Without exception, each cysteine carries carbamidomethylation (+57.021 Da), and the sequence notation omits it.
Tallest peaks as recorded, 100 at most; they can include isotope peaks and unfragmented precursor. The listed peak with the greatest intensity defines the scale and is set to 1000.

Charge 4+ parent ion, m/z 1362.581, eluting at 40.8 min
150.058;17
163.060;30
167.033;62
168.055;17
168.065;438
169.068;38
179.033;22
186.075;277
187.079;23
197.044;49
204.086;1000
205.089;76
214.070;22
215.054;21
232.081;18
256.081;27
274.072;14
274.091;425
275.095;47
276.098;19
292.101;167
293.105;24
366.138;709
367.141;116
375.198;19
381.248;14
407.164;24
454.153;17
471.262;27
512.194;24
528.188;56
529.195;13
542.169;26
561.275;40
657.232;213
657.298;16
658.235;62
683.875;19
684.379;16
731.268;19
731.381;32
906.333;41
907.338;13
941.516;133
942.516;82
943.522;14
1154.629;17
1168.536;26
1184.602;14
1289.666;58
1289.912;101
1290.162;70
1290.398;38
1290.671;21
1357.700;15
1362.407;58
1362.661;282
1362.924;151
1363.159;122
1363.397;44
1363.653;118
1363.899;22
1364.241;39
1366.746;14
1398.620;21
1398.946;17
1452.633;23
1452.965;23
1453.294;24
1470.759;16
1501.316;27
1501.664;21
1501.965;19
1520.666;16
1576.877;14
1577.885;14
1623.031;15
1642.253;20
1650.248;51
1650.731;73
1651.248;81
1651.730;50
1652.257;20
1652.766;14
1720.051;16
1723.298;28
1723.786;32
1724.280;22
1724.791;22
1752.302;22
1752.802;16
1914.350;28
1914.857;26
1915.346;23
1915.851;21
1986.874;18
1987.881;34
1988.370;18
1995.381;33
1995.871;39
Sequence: M[+15.9949]HYDQSQPPYYNVTAMNVPIAVWNGGK carrying about 2351 Da of N-glycan of unsettled composition
Confidence: 90%
Neutral mass: 5446.295 Da
Fragment assignments: 204.086: HexNAc oxonium, 366.138: HexHexNAc oxonium, 168.065: HexNAc-2H2O oxonium, 274.091: NeuAc-H2O oxonium, 186.075: HexNAc-H2O oxonium, 657.232: HexHexNAcNeuAc oxonium, 292.101: NeuAc oxonium, 941.516: y9+, 367.141: HexHexNAc oxonium iso1, 942.516: y9+ iso1, 205.089: HexNAc oxonium iso1, 658.235: HexHexNAcNeuAc oxonium iso1, 528.188: Hex2HexNAc oxonium, 1650.248: Y1++, 275.095: NeuAc-H2O oxonium iso1, 906.333: b7+, 561.275: y5+, 169.068: HexNAc-2H2O oxonium iso1, 1723.786: Y1+Fuc++ iso1, 731.381: y7+, 1723.298: Y1+Fuc++, 471.262: y9++, 293.105: NeuAc oxonium iso1, 512.194: HexHexNAcFuc oxonium, 187.079: HexNAc-H2O oxonium iso1, 1724.791: Y1+Fuc++ iso3, 1724.280: Y1+Fuc++ iso2, 276.098: NeuAc-H2O oxonium iso2, 375.198: y4+, 1154.629: y11+, 943.522: y9+ iso2, 381.248: internal VPIA, 907.338: b7+ iso1, 529.195: Hex2HexNAc oxonium iso1

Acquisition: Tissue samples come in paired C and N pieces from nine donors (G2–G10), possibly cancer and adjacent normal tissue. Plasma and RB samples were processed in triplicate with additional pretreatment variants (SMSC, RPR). Cleavage enzyme: trypsin. Ions fragmented via HCD.